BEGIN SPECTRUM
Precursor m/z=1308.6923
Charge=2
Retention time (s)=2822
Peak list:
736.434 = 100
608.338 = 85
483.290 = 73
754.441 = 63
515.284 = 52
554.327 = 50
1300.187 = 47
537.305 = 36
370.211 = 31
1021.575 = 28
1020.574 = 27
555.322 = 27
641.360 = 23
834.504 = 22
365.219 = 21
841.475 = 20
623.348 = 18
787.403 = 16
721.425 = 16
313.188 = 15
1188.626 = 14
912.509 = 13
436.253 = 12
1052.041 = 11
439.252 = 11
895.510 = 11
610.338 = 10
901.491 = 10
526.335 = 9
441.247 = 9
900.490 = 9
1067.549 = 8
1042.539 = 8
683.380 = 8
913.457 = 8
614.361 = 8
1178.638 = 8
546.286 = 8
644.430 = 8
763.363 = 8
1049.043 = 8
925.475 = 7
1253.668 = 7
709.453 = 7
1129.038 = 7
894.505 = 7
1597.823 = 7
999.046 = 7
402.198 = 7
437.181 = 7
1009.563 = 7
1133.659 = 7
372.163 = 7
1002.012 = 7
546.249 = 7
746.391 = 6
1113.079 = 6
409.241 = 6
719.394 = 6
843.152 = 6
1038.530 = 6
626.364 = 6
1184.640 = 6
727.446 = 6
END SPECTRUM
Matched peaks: 365.219 y3 +FAK | 436.253 y4 +A | 537.305 y5 +T | 608.338 y6 +A | 721.425 y7 +I | 834.504 y8 +L | 1020.574 y10 +GE | 1133.659 y11 +I | 1067.549 y21(2+) | 370.211 b3 +IQQ | 483.290 b4 +I | 554.327 b5 +A | 641.360 b6 +S | 754.441 b7 +I | 841.475 b8 +S | 912.509 b9 +A | 787.403 y15-NH3(2+) | 623.348 b6-H2O | 736.434 b7-H2O | 894.505 b9-H2O | 526.335 a5 | 1300.187 precursor-NH3(2+) | 313.188 QIA internal | 441.247 QQIA internal | 1021.575 y10 13C
Hits:
1. IQQIASISANNDEVIGELIATAFAK (prob. 99%)
Bond coverage: 15 of 24
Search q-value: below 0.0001
Observed mass: 2615.370 Da
Stretches of unproven order: I1-Q3, N10-V14, G16-E17, F23-K25

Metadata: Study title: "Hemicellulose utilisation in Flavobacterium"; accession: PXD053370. Species sampled: Flavobacterium sp. F52. The sample: strain: DSM2064 (UW101); material: whole cells; medium: minimal A medium with xyloglucan. Proteolytic enzyme: trypsin. Run on Orbitrap Fusion.